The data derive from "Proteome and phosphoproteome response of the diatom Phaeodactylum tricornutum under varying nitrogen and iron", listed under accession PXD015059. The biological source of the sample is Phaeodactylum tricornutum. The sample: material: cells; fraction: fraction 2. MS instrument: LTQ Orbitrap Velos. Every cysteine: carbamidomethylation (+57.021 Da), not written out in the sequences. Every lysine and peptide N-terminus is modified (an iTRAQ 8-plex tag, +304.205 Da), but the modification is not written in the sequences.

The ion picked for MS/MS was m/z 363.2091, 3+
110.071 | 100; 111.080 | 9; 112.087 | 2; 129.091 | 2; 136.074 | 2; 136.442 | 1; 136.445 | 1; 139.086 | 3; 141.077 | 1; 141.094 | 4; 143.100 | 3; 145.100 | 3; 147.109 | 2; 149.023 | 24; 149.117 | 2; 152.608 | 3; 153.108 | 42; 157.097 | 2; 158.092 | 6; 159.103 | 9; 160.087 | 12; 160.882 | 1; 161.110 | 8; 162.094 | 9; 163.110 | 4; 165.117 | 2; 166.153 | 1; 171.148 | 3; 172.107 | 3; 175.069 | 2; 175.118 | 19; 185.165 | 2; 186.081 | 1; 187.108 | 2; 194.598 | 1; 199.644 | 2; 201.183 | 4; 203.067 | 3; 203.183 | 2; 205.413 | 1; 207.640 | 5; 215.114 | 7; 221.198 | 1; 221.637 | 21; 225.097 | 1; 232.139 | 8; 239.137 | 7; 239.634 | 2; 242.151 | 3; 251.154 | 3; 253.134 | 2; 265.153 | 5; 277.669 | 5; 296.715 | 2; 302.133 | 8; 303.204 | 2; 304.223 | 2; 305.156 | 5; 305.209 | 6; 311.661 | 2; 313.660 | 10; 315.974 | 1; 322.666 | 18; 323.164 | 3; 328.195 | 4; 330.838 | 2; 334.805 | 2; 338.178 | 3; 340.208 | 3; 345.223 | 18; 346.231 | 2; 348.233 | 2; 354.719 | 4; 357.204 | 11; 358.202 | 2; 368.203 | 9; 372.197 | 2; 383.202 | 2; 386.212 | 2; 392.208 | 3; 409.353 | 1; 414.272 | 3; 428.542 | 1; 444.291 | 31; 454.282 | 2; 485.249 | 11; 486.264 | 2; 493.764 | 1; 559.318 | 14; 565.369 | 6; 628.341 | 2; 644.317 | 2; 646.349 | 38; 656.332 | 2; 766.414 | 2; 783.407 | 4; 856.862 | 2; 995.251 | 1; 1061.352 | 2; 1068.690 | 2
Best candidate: HSDVLGR
Probability: 0.99
Competing matches: none close
PTMs: only the fixed ones; Chemical formula: C39[13C]7H78N15[15N]O14; Intensity explained: 54%
Fragment matches: 175.118 (y1) | 232.139 (y2) | 345.223 (y3) | 444.291 (y4) | 559.318 (y5) | 187.108 (y5 3+) | 646.349 (y6) | 221.637 (b1 2+) | 265.153 (b2 2+) | 322.666 (b3 2+) | 372.197 (b4 2+) | 158.092 (y1-NH3) | 215.114 (y2-NH3) | 328.195 (y3-NH3) | 628.341 (y6-H2O) | 313.660 (b3-H2O 2+) | 414.272 (a1) | 357.204 (prec-H2O 3+) | 175.069 (internal-SD-CO) | 203.067 (internal-SD) | 302.133 (internal-SDV) | 110.071 (imm(H)) | 112.087 (imm(R-NH3)) | 305.209 (whole tag) | 323.164 (b3 2+ 13C) | 346.231 (y3 13C)